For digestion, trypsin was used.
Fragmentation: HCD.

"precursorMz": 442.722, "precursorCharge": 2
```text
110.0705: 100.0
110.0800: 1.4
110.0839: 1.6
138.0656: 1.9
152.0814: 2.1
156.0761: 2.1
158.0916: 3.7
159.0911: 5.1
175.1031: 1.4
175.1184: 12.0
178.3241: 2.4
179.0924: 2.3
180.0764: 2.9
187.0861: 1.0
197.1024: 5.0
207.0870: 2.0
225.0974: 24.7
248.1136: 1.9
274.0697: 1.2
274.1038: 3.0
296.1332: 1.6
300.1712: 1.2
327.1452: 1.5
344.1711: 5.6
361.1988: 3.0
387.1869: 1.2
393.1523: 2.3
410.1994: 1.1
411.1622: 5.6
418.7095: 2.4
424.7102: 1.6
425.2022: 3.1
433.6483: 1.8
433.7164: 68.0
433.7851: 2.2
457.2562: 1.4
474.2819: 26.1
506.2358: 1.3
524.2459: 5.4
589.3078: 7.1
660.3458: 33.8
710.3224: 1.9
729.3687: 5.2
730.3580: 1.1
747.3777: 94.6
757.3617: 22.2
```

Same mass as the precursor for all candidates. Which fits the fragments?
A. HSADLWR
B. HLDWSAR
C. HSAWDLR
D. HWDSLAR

A = HSADLWR. Totals of matched b and y ions: 11 for A, 3 for B, 7 for C and 3 for D.

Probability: 0.99
Ion assignments: 110.0705 imm H; 158.0916 y1-NH3+; 159.0911 imm W; 175.1184 y1+; 197.1024 a2+; 207.0870 b2-H2O+; 225.0974 b2+; 274.1038 int SAD; 296.1332 b3+; 300.1712 int LW; 344.1711 y2-NH3+; 361.1988 y2+; 387.1869 int SADL; 393.1523 b4-H2O+; 411.1622 b4+; 433.7164 prec-H2O++; 457.2562 y3-NH3+; 474.2819 y3+; 506.2358 b5-H2O+; 524.2459 b5+; 589.3078 y4+; 660.3458 y5+; 710.3224 b6+; 729.3687 y6-H2O+; 730.3580 y6-NH3+; 747.3777 y6+